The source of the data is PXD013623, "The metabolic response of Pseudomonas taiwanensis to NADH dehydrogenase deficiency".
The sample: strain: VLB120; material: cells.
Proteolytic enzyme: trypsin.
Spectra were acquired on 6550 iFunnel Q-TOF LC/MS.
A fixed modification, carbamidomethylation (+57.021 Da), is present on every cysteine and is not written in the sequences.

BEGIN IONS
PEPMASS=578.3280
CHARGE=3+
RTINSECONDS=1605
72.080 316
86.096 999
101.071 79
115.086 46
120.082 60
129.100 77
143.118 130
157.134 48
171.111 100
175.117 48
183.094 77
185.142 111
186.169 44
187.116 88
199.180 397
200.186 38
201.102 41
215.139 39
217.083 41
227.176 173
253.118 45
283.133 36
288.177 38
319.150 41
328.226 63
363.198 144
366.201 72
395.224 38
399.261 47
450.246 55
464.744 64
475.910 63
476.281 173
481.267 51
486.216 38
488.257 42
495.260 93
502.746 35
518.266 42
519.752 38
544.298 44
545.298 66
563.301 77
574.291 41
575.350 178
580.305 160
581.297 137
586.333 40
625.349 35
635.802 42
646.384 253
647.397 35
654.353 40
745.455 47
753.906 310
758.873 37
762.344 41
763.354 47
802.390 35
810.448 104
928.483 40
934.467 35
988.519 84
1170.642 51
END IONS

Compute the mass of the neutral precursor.
The value is 1731.962 Da, the product of (m/z − 1.00728) and 3.

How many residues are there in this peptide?
Its length is 16 residues.

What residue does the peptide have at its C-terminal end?
Arginine, i.e. R.

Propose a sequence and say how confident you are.
- LLAQHPQAEVAVITSR - near certain

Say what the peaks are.
175.12 y1, 363.20 y3, 476.28 y4, 575.35 y5, 288.18 y5++, 646.38 y6, 745.46 y7, 1170.64 y11, 654.35 y12++, 753.91 y14++, 810.45 y15++, 227.18 b2, 988.52 b9, 544.30 b10++, 199.18 a2, 143.12 int(VA-CO), 171.11 int(VA), 215.14 int(IT), 450.25 int(LAQH), 72.08 immonium V, 86.10 immonium L/I, 101.07 immonium Q, 200.19 a2 13C

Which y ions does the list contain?
y1, y3, y4, y5, y6, y7, y11, y12, y14 and y15.